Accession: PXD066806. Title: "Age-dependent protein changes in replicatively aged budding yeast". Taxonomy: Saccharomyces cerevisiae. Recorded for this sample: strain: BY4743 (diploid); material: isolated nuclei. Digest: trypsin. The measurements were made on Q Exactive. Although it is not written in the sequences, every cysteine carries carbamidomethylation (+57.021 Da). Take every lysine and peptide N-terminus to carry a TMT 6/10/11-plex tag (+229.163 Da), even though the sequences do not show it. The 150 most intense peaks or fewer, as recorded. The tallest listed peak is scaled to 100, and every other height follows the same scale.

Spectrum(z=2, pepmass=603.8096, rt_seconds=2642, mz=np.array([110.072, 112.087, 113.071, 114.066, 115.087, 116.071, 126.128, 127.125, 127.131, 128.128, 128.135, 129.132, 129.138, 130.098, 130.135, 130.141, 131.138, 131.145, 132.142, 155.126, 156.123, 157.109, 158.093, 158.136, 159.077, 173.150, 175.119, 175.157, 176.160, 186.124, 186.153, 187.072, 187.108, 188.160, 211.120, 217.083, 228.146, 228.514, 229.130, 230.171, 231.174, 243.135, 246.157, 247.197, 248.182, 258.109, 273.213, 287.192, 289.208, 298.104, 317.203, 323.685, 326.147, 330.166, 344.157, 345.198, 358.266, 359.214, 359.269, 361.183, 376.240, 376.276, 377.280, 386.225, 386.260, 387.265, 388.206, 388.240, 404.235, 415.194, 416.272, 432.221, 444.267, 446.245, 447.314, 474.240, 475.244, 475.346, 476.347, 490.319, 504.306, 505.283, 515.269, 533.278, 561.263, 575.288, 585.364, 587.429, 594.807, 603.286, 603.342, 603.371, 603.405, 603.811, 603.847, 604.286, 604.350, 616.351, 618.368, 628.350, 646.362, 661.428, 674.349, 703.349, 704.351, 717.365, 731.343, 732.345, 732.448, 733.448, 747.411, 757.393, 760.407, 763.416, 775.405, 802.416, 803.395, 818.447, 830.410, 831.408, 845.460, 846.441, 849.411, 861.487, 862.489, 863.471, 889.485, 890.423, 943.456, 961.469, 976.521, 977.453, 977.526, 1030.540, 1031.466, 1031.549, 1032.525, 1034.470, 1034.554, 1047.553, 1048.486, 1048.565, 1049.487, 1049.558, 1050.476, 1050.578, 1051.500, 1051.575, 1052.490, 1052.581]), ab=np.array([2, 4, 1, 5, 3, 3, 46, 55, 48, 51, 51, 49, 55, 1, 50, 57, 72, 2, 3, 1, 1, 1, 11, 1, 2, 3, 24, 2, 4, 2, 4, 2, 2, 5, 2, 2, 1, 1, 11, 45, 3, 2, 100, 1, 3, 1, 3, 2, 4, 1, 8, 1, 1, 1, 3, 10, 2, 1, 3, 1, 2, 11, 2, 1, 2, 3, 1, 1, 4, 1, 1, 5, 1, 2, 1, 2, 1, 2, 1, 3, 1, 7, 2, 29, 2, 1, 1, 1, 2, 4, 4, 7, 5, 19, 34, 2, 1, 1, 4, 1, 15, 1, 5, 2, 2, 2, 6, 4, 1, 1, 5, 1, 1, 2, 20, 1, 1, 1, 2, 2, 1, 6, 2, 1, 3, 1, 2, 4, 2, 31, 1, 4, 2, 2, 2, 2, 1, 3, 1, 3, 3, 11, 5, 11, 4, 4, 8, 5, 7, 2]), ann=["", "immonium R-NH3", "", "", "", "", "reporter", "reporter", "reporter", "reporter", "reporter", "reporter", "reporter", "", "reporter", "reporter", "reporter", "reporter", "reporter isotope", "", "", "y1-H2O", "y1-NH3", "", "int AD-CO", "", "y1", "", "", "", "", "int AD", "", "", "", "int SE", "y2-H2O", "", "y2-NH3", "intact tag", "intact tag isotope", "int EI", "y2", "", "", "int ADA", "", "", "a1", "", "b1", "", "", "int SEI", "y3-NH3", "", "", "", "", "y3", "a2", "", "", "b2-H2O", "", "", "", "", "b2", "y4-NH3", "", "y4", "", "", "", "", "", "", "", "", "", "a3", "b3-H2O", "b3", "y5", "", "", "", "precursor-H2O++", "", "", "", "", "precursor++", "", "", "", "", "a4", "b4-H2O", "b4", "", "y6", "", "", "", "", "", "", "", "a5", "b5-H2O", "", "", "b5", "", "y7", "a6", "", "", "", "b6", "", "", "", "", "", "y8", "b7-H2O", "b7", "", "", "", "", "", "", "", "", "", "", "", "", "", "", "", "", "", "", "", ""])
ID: SSEIEADAR (confidence 0.99)
Molecular formula: C46[13C]4H84N13[15N]O20
Calculated monoisotopic mass: 1205.6091 Da
Precursor error: -3.7 ppm
Intensity explained: 77%
Bonds covered: 8 of 8
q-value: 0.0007
From protein: Homoaconitase, mitochondrial (LYS4, P49367)